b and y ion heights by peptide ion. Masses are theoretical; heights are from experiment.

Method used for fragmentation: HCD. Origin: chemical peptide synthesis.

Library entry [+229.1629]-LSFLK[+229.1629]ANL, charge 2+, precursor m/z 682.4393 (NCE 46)
343.254 680 = b1
430.286 1000 = b2
524.352 90 = b5++
559.871 20 = b6++
577.355 920 = b3
616.892 20 = b7++
674.440 220 = y4
690.439 460 = b4
787.524 80 = y5
934.592 90 = y6
1021.624 90 = y7

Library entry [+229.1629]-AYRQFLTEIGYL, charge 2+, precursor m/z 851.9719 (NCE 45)
132.102 204 = y1
295.165 333 = y2
301.207 722 = b1
464.271 667 = b2
465.271 74 = y4
504.795 426 = b6++
555.319 556 = b7++
619.840 1000 = b8++
620.372 944 = b3
704.893 148 = b10++
748.430 148 = b4
895.499 148 = b5
1008.583 93 = b6
1109.630 130 = b7
1238.673 315 = b8
1239.673 111 = y10

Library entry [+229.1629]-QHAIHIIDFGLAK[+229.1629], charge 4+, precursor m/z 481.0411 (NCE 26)
120.081 50 = immonium F
224.160 90 = y2++
280.702 30 = y3++
376.276 460 = y1
386.559 80 = b8+++
408.738 250 = b5++
435.582 10 = b9+++
447.313 720 = y2
454.589 90 = b10+++
465.280 210 = b6++
492.284 10 = b11+++
521.822 110 = b7++
560.397 50 = y3
566.325 20 = b3
579.335 330 = b8++
617.418 30 = y4
652.869 100 = b9++
679.409 50 = b4
681.380 1000 = b10++
737.922 90 = b11++
816.468 20 = b5

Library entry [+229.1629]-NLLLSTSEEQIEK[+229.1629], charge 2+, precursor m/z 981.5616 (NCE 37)
344.213 840 = b1
376.276 720 = y1
457.297 970 = b2
505.318 400 = y2
570.381 1000 = b3
618.402 220 = y3
683.465 490 = b4
746.461 190 = y4
770.497 230 = b5
871.545 70 = b6
875.504 150 = y5
958.577 100 = b7
1004.546 80 = y6
1087.620 80 = b8
1091.578 150 = y7
1192.626 120 = y8
1216.662 120 = b9
1279.658 250 = y9
1344.721 130 = b10
1392.742 160 = y10
1457.805 50 = b11
1505.826 80 = y11
1586.848 30 = b12
1618.910 20 = y12

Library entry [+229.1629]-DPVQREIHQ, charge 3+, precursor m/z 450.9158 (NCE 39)
147.076 430 = y1
284.135 120 = y2
345.197 1000 = b1
413.243 330 = b5++
442.250 200 = b2
455.249 10 = y7++
477.764 860 = b6++
503.775 30 = y8++
534.306 220 = b7++
541.318 150 = b3
602.835 110 = b8++
669.377 50 = b4
682.363 20 = y5
810.422 30 = y6
909.490 30 = y7
954.521 20 = b6
1067.605 20 = b7

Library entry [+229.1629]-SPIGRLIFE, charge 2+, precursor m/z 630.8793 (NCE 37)
148.060 100 = y1
295.129 300 = y2
317.202 580 = b1
370.734 350 = b5++
427.276 90 = b6++
483.819 260 = b7++
527.339 290 = b3
557.353 140 = b8++
584.361 80 = b4
734.420 100 = y6
847.504 50 = y7
944.556 1000 = y8

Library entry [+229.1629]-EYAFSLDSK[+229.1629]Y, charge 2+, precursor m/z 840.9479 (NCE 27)
359.213 400 = b1
522.276 200 = b2
593.313 400 = b3
626.371 1000 = y3
740.382 400 = b4
741.398 200 = y4
827.414 200 = b5
941.514 400 = y6
1055.525 1000 = b7
1088.583 400 = y7
1159.620 200 = y8
1322.683 400 = y9

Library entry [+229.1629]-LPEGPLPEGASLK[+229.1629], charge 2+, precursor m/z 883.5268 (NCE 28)
343.254 1000 = b1
376.276 150 = y1
440.307 20 = b2
465.777 50 = y7++
489.360 50 = y2
569.350 220 = b3
576.392 70 = y3
599.356 30 = y10++
626.371 80 = b4
647.429 30 = y4
704.450 140 = y5
712.403 610 = y12++
833.493 10 = y6
836.508 150 = b6
930.546 320 = y7
1043.630 10 = y8
1062.603 40 = b8
1140.683 60 = y9
1190.662 20 = b10
1197.704 120 = y10
1277.694 10 = b11
1326.747 10 = y11
1390.778 30 = b12
1423.799 330 = y12